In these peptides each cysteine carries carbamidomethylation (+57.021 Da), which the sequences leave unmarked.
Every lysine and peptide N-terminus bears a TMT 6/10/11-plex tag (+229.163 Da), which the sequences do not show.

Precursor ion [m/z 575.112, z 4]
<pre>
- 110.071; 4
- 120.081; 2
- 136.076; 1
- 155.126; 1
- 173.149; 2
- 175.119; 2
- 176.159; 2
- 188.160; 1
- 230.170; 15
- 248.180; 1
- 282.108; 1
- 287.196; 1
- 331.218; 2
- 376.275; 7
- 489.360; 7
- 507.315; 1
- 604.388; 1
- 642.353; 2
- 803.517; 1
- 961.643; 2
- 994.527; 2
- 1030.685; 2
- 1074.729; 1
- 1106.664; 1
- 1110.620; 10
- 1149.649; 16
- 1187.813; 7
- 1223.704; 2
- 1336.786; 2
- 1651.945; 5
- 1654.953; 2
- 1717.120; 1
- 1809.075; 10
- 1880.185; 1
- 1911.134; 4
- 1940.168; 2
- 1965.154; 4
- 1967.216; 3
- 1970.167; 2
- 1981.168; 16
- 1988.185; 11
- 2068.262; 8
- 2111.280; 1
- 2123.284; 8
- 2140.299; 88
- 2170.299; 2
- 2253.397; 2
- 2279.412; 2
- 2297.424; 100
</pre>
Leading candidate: TSYGKDLIKDLK
Est. probability: 0.99
Modifications: only the fixed ones | Calculated monoisotopic mass: 2296.4178 Da | Intensity explained: 46% | Backbone bonds with an ion: 9 of 11 | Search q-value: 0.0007 | Taxon: Homo sapiens | Observed mass: 2296.419 Da | Stretches of unproven order: G4-D6
Marked peaks:
ion	m/z
y1	376.275
y2	489.360
y3	604.388
y4	961.643
y5	1074.729
y6	1187.813
y9	1717.120
y10	1880.185
y11	1967.216
b1	331.218
b6	1110.620
b7	1223.704
b8	1336.786
b10	1809.075
precursor	2297.424
imm. Y	136.076
cleaved tag	230.170

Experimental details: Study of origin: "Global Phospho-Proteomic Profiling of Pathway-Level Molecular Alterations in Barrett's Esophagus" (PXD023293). Source species: Homo sapiens. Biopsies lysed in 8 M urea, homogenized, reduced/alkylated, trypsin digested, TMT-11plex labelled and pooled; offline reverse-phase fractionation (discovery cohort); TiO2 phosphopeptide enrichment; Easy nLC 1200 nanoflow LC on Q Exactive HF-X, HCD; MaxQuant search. Recorded for this sample: material: esophageal biopsy; multiplexed: Barrett's esophagus, paired adjacent normal and non-Barrett's control biopsies. Digestion protease: trypsin. Spectra were acquired on Q Exactive HF-X. Note that fragments of known charge are reported as if singly charged.